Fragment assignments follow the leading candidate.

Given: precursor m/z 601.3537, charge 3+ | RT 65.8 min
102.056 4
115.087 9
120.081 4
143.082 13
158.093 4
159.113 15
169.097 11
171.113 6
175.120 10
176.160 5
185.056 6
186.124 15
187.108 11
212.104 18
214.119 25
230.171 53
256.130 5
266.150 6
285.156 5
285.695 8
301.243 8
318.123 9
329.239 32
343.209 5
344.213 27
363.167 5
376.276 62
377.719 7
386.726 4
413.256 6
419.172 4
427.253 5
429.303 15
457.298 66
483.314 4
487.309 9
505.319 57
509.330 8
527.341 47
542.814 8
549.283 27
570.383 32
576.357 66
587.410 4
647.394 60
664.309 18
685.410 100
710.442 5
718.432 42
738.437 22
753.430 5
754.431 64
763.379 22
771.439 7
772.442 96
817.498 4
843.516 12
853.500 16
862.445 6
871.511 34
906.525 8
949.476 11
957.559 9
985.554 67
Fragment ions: 102.056: Imm-E, 115.087: AA-28 internal, 143.082: AA internal, 159.113: SV-28 internal, 169.097: SV-18 internal, 171.113: VA internal, 186.124: VN-28 internal, 187.108: SV internal, 214.119: VN internal, 230.171: tag ion, 285.156: NVA internal, 344.213: b1, 376.276: y1, 429.303: a2, 457.298: b2, 487.309: y2-18, 505.319: y2, 570.383: b3, 576.357: y3, 647.394: y4, 685.410: b4, 718.432: y5, 754.431: b5-18, 772.442: b5, 817.498: y6, 843.516: a6, 853.500: b6-18, 871.511: b6, 957.559: a7, 985.554: b7
Top hit: [TMT6plex]-NILDSVNVAAAEK[TMT6plex]
ID confidence: near certain, 99%
Could also be: none
Chemical formula: C73[13C]8H138N18[15N]2O25; Theoretical neutral mass: 1801.0351 Da; Precursor mass error: +2.3 ppm; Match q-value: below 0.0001; Protein's organism: Mus musculus; Order taken from the database: none

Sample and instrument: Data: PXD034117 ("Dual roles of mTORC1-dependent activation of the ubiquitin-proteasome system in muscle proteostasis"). The sample comes from Mus musculus. Sample details: material: skeletal muscle. The proteins had been digested by trypsin. Acquired on Q Exactive HF.